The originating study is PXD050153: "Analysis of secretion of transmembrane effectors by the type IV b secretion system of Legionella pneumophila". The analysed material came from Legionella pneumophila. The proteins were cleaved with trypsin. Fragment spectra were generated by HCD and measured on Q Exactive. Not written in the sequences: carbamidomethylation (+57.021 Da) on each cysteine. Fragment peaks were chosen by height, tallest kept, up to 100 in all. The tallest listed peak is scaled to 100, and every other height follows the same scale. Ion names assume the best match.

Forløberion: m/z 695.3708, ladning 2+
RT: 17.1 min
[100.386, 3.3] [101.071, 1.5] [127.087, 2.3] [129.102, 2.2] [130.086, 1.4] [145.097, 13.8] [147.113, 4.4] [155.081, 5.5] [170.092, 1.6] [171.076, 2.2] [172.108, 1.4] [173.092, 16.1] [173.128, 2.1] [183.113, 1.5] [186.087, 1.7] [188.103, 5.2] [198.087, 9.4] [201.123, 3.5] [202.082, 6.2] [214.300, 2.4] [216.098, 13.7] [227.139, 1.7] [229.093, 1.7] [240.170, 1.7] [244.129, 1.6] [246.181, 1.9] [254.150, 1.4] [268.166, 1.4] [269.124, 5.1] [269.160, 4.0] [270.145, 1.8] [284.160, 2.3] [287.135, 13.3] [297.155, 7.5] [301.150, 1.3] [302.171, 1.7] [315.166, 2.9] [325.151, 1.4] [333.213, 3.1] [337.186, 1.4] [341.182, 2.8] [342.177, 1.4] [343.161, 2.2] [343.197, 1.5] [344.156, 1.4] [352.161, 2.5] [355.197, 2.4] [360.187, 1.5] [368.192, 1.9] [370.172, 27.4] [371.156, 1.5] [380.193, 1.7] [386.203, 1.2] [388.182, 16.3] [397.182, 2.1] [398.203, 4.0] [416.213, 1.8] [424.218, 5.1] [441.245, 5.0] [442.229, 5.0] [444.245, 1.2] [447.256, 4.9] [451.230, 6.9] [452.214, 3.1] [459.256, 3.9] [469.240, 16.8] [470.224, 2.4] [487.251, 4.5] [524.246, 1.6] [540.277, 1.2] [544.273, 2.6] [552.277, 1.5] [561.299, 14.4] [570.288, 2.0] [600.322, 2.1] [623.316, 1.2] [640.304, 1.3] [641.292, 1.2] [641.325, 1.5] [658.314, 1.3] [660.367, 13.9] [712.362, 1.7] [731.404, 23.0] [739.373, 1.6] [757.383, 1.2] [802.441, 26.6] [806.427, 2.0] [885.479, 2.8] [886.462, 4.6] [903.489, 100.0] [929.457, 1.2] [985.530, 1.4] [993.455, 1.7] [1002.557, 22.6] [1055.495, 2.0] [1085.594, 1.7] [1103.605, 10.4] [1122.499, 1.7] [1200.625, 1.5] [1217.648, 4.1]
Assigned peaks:
129.10 → y1-H2O
130.09 → y1-NH3
145.10 → a2
147.11 → y1
155.08 → b2-H2O
173.09 → b2
173.13 → internal TV-CO
183.11 → internal TV-H2O
186.09 → internal AN
188.10 → internal NT-CO
198.09 → internal NT-H2O
201.12 → internal TV
202.08 → internal NS
216.10 → internal NT
229.09 → internal NN
244.13 → internal TAA
246.18 → y2
269.12 → b3-H2O
284.16 → internal TVT-H2O
287.14 → b3
297.16 → internal NTV-H2O
301.15 → internal NSV
302.17 → internal TVT
315.17 → internal NTV
333.21 → y3
343.20 → internal VTAA
360.19 → a4
370.17 → b4-H2O
371.16 → b4-NH3
386.20 → internal ANTV
388.18 → b4
416.21 → internal NTVT
447.26 → y4
459.26 → a5
469.24 → b5-H2O
470.22 → b5-NH3
487.25 → b5
544.27 → y5-NH3
561.30 → y5
570.29 → b6-H2O
600.32 → y12-H2O^2+
641.33 → b7-H2O
660.37 → y6
712.36 → b8-H2O
731.40 → y7
802.44 → y8
885.48 → y9-H2O
886.46 → y9-NH3
903.49 → y9
985.53 → y10-NH3
1002.56 → y10
1085.59 → y11-H2O
1103.61 → y11
1200.63 → y12-NH3
1217.65 → y12
Suggested sequence: TANTVTAAVNNSVK
Conf.: 0.99
Close rivals: n/a
Elemental formula: C57H100N18O22
Error: +0.8 ppm
Matched intensity: 82%
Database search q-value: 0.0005
Neutral mass: 1388.727 Da
Stretches of unproven order: T1-A2